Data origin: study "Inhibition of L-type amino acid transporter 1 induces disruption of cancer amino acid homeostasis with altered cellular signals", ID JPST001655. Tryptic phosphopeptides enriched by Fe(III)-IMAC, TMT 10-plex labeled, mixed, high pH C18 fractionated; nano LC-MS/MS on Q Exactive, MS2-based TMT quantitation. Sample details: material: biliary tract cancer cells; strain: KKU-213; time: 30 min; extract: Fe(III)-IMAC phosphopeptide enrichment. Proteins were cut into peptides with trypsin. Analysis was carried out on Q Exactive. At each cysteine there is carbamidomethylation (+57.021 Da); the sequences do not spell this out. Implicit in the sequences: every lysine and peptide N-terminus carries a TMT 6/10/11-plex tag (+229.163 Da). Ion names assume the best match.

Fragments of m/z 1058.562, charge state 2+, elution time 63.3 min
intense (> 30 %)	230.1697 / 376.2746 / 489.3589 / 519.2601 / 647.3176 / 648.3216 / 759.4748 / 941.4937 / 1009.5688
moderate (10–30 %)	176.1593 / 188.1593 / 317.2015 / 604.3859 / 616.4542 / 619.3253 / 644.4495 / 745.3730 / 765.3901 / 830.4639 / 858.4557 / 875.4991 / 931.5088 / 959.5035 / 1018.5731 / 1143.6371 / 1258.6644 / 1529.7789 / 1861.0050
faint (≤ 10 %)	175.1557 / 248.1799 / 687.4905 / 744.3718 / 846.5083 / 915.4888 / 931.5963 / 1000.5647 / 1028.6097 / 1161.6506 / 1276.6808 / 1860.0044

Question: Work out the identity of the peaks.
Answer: intact tag (230.1697), y1 (376.2746), y2 (489.3589), y3 (604.3859), a2 (616.4542), b2 (644.4495), b3 (759.4748), b11-H3PO4^2 (765.3901), b4 (846.5083), y6 (875.4991), precursor-H3PO4^2 (1009.5688), b6-H3PO4 (1028.6097), b7-H3PO4 (1143.6371), b8-H3PO4 (1258.6644), b11-H3PO4 (1529.7789)

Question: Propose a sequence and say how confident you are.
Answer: GKDSLS[Phospho]DDGVDLK - 0.95

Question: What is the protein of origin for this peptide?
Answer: Tyrosine-protein kinase Lyn (LYN, P07948), residues 8 to 20.

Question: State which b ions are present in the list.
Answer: b2, b3 and b4.

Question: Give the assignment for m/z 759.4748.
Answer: The ion at m/z 759.4748 is b3, corresponding to the first 3 residues (GKD), charge 1+.

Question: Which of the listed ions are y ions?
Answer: y1, y2, y3 and y6.